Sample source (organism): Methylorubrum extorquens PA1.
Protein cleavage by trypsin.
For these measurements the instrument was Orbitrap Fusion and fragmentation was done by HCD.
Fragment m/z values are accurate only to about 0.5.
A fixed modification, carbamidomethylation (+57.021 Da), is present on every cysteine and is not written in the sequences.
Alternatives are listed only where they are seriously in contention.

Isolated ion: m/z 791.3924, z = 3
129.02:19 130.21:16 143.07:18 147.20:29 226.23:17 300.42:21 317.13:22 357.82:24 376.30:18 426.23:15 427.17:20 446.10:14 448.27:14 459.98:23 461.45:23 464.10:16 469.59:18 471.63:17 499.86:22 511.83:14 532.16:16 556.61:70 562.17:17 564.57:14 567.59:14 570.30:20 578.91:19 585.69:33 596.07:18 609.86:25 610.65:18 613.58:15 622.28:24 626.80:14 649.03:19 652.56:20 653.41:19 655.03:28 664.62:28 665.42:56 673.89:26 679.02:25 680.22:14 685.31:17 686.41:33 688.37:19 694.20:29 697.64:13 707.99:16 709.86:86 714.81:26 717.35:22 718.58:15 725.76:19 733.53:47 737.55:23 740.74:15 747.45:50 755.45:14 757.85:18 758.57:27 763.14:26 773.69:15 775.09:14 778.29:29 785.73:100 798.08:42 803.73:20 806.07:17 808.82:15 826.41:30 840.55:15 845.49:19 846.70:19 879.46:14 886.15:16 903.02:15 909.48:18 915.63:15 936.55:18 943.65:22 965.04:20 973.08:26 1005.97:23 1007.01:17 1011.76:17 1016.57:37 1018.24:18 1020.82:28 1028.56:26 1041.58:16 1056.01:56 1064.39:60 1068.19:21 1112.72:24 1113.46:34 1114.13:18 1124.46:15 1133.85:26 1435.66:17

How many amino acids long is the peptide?
It has 22 residues.

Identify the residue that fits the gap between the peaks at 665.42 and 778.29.
The gap is 112.87, which matches leucine or isoleucine (L/I), residue mass 113.08.

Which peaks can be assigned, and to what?
147.20 [y1+]; 317.13 [y3+]; 665.42 [y6+]; 778.29 [y7+]; 879.46 [y8+]; 1016.57 [y9+]; 1020.82 [y19++]; 1056.01 [y20++]; 1041.58 [b10+]; 556.61 [b11++]; 679.02 [b13++]; 747.45 [b14++]; 798.08 [b15++]; 1028.56 [b19++]; 686.41 [b19+++]; 1064.39 [b20++]; 709.86 [b20+++]; 1113.46 [b21++]; 1112.72 [b11+ or y10-NH3+]; 785.73 [precursor-H2O+++]

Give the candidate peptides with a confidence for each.
TCAAADRTGHAMLHTLYGQAVK
How sure: very strong, 99%